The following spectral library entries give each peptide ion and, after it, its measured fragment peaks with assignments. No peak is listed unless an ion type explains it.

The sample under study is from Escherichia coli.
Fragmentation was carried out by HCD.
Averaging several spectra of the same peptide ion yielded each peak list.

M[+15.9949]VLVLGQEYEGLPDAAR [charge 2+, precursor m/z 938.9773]
101.071=19 (imm(Q))
136.076=13 (imm(Y))
158.093=7 (y1-NH3)
175.119=46 (y1)
183.113=8 (b2-CH4SO)
186.088=5 (int. GQ)
213.087=7 (int. PD)
219.116=62 (a2)
247.111=69 (b2)
268.166=14 (int. GLP)
284.124=8 (int. PDA)
296.197=17 (b3-CH4SO)
315.131=6 (int. GQE)
317.193=43 (y3)
332.201=9 (a3)
355.162=6 (int. PDAA)
360.195=100 (b3)
395.266=5 (b4-CH4SO)
431.270=7 (a4)
459.264=13 (b4)
512.247=15 (y5-NH3)
529.273=27 (y5)
699.379=23 (y7)
828.421=8 (y8)
991.485=20 (y9)
1120.529=12 (y10)
1248.591=8 (y11)
1305.608=49 (y12)
1418.691=37 (y13)
1517.761=17 (y14)
1630.848=8 (y15)
Reliability: 0.99

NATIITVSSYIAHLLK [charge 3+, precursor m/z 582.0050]
129.102=13 (y1-H2O)
130.087=12 (y1-NH3)
136.076=30 (imm(Y))
147.113=19 (y1)
158.093=50 (a2)
173.093=8 (int. AT)
173.129=27 (int. TV-CO)
186.088=28 (b2)
187.108=10 (int. VS)
187.145=100 (y3++)
201.123=17 (int. TV)
251.150=8 (int. HL)
268.166=10 (int. ATI-H2O)
269.125=26 (b3-H2O)
286.177=9 (int. ATI)
287.136=9 (b3)
373.282=7 (y3)
382.208=9 (b4-H2O)
510.341=12 (y4)
516.298=7 (y9++)
616.357=7 (y11++)
694.462=16 (y6)
713.420=18 (b7)
857.524=13 (y7)
944.557=18 (y8)
1031.591=50 (y9)
1130.659=18 (y10)
1231.707=23 (y11)
1344.788=7 (y12)
Reliability: 0.99

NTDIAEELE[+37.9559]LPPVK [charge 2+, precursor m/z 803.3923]
102.055=15 (imm(E))
129.102=57 (y1-H2O)
130.087=38 (y1-NH3)
147.113=70 (y1)
188.103=28 (a2)
198.087=22 (b2-H2O)
199.072=17 (b2-NH3)
216.098=66 (b2)
246.182=37 (y2)
294.182=19 (int. PPV)
313.116=15 (b3-H2O)
331.125=30 (b3)
343.234=42 (y3)
440.287=100 (y4)
581.789=16 (y10++)
638.332=31 (y11++)
944.480=22 (y8-H2O)
962.495=15 (y8)
1053.421=14 (b9)
1073.528=14 (y9-H2O)
1091.537=14 (y9)
1162.566=41 (y10)
1275.661=14 (y11)
1390.698=14 (y12)
Reliability: 0.99